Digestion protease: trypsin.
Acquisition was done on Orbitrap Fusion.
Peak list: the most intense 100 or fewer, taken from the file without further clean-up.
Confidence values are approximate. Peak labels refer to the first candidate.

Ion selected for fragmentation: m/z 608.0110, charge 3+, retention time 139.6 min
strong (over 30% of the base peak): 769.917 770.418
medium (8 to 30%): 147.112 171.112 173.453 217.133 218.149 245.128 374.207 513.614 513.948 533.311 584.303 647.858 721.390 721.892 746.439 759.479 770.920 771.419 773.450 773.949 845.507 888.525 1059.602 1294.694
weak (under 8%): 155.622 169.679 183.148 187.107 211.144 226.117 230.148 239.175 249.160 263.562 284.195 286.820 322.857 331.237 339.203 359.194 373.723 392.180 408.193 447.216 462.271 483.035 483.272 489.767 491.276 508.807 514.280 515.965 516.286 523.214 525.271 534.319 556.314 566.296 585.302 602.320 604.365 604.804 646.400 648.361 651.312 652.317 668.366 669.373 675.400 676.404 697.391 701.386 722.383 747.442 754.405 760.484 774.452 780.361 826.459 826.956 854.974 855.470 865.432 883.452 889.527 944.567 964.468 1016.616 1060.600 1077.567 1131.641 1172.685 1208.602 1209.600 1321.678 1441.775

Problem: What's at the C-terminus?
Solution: K = lysine.

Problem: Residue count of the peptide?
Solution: Residues: 16.

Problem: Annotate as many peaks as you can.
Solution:
147.112  y1
171.112  b2
183.148  int IP-28
211.144  int IP
217.133  int PF-28
218.149  y2
245.128  int PF
284.195  b3
331.237  y3
408.193  int PFY
462.271  y4
508.807  y9^2+
513.614  y13^3+
513.948  y13^3+ isotope
514.280  y13^3+ 2nd isotope
516.286  y5-17
523.214  int PFYD
533.311  y5
534.319  y5 isotope
646.400  y6
647.858  y11^2+
648.361  y11^2+ isotope
651.312  int PFYDK
652.317  int PFYDK isotope
721.390  y12^2+
721.892  y12^2+ isotope
759.479  y7
760.484  y7 isotope
769.917  y13^2+
770.418  y13^2+ isotope
770.920  y13^2+ 2nd isotope
771.419  y13^2+ 3rd isotope
826.459  y14^2+
826.956  y14^2+ isotope
854.974  y15^2+
855.470  y15^2+ isotope
888.525  y8
889.527  y8 isotope
1016.616  y9
1131.641  y10
1294.694  y11
1441.775  y12

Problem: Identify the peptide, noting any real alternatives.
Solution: LGIPFYDKELIAMIAK
Probability: 99%